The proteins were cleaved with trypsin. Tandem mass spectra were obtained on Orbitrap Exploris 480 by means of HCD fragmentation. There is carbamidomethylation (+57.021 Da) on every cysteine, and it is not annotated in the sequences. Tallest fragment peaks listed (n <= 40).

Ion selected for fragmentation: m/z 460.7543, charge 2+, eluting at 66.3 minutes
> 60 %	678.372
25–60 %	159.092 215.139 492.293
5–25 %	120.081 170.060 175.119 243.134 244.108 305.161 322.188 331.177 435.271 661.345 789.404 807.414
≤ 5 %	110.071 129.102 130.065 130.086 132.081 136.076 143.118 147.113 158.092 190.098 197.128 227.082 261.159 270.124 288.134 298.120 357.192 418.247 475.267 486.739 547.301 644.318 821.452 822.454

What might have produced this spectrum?
LEWGIFR, 0.99

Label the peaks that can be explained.
  120.081 imm. F
  158.092 y1-NH3
  159.092 imm. W
  175.119 y1
  215.139 a2
  243.134 b2
  244.108 internal-WG
  261.159 internal-IF
  305.161 y2-NH3
  322.188 y2
  331.177 y5-NH3 2+
  357.192 internal-WGI
  418.247 y3-NH3
  435.271 y3
  475.267 y4-NH3
  492.293 y4
  661.345 y5-NH3
  678.372 y5
  789.404 y6-H2O
  807.414 y6